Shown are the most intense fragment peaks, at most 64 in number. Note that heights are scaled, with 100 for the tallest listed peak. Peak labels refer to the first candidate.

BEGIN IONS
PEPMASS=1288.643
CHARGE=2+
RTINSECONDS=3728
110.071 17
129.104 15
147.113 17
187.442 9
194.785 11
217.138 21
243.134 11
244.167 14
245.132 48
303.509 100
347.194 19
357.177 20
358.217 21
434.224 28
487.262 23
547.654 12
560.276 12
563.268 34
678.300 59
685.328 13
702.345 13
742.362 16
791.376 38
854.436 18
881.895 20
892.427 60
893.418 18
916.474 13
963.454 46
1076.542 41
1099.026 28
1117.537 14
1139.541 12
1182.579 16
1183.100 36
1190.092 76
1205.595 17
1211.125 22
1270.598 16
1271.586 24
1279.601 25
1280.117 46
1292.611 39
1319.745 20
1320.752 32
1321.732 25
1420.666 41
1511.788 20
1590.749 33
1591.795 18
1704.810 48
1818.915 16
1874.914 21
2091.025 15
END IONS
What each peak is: y1 (147.113); y3 (347.194); y4 (434.224); y5 (563.268); y6 (678.300); y7 (791.376); y8 (892.427); y9 (963.454); y10 (1076.542); y16 (1704.810); y18 (1874.914); b2 (245.132); b3 (358.217); b4 (487.262); b6 (702.345); y1-H2O (129.104); b6-NH3 (685.328); b8-H2O (854.436); a2 (217.138); precursor-NH3²⁺ (1280.117); int(IE) (243.134); int(IEN) (357.177)
Call: MLIENTGLNGTQIDLATLDESAEK
Certainty: 0.99
Next best: -
Chemical formula: C108H182N28O42S; Monoisotopic mass: 2575.2687 Da; Share of listed intensity explained: 46%; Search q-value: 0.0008; Protein match: YugN family protein (KB449_15860, A0ABT6TIS2); Stretches of unproven order: M1-L2, N5-T6, G7-L8, N9-D14, A22-E23

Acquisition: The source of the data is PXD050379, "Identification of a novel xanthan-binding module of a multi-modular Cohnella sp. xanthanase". Sampled organism(s): Cohnella sp. The sample: strain: 56 VKM B-36720; genome: JAZDQE000000000; material: culture supernatant (secretome); extract: in-gel tryptic digest. Proteins were cut into peptides with trypsin. Instrument: Q Exactive HF, HCD.